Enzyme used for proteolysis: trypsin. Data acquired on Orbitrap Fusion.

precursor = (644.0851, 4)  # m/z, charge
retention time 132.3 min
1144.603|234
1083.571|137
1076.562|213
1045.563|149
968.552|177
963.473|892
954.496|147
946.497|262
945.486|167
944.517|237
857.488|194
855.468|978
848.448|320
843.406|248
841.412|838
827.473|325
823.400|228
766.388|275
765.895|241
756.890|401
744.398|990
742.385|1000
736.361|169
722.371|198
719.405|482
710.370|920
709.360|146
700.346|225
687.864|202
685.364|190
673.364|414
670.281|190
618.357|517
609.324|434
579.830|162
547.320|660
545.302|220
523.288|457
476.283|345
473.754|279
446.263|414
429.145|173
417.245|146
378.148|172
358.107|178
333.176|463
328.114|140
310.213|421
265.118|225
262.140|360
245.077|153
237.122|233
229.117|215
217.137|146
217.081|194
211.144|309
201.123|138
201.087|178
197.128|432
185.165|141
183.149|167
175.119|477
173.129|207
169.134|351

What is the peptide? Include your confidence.
1. IPVLVDGDHVITDSSAIMTYLADK (high)

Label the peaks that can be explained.
262.140 (y2) | 333.176 (y3) | 446.263 (y4) | 609.324 (y5) | 710.370 (y6) | 841.412 (y7) | 954.496 (y8) | 211.144 (b2) | 310.213 (b3) | 946.497 (b9) | 473.754 (b9++) | 1045.563 (b10) | 523.288 (b10++) | 579.830 (b11++) | 687.864 (b13++) | 823.400 (y7-H2O) | 722.371 (b14-H2O++) | 765.895 (b15-H2O++) | 183.149 (a2)